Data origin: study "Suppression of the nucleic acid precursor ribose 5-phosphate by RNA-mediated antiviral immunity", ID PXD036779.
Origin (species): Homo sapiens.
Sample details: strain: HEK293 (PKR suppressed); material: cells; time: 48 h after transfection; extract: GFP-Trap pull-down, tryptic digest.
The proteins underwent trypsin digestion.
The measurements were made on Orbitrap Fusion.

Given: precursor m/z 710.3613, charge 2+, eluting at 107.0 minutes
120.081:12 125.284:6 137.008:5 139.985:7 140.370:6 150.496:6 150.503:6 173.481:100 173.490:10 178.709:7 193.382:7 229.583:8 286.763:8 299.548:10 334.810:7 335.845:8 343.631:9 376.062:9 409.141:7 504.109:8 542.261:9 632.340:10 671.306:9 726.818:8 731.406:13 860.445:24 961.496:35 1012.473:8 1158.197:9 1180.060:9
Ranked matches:
* (pyro)-QSFLTEVEQLSR (90%)
Elemental formula: C62H98N16O22
Theoretical neutral mass: 1418.7042 Da
Precursor mass error: +2.7 ppm
Cleavages seen: 4 of 11
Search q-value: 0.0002
Observed mass: 1418.708 Da
Assigned peaks: 120.081 Imm-F | 542.261 b5-H2O | 632.340 y5 | 671.306 b6-H2O | 731.406 y6 | 860.445 y7 | 961.496 y8